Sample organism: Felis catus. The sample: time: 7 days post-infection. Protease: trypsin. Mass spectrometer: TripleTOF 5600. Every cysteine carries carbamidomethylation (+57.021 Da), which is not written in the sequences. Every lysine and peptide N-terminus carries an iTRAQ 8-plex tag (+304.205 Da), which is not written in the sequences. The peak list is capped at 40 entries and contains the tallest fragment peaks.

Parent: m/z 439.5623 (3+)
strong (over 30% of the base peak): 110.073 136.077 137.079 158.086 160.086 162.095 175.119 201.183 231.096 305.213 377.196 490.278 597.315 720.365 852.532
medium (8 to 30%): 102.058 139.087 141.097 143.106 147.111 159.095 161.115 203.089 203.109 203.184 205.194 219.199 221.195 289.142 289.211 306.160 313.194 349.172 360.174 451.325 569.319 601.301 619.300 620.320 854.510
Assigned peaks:
175.119  y1
306.160  y2
377.196  y3
490.278  y4
720.365  y6
597.315  b2
360.174  y3-NH3
601.301  y5-H2O
569.319  a2
136.077  Imm-Y
305.213  tag ion
Peptide candidates:
* YETELAMR, 0.99
Calculated mass: 1315.6749 Da | Error: -7.4 ppm | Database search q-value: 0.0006 | From protein: IF rod domain-containing protein (KRT18, A0ABI8AM73) | Residues the ladder does not order: Y1-E2, T3-E4